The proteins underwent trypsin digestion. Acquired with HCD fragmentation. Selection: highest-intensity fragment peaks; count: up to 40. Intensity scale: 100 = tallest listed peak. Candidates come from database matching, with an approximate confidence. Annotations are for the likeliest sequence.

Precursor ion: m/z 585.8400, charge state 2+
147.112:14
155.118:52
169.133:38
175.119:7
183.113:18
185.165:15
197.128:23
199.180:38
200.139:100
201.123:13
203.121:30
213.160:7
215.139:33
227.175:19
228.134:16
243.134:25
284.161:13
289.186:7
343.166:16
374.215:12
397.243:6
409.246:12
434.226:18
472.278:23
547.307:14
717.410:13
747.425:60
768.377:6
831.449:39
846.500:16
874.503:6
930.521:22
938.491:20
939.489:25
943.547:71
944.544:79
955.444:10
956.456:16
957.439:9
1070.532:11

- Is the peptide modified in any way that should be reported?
  No, there is none to report.

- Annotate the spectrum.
  y1 147.112; a2 200.139; b2 228.134; int PVS 284.161; y7(2+) 374.215; int LPVS 397.243; y4 434.226; y9(2+) 472.278; y5 547.307; y7 747.425; y8 846.500; y9 943.547; y9 M+1 944.544

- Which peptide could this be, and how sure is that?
  NLPVSLISAEK
Match confidence: very high, 99%
Other contenders: none

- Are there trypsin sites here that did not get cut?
  Count: 0.

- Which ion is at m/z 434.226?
  The ion y4 accounts for m/z 434.226: the last 4 residues (SAEK), charge 1+.

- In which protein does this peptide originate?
  Uncharacterized protein (B9G79_02280, A0A1Z3N4R4, Bdellovibrio bacteriovorus), residues 186 to 196.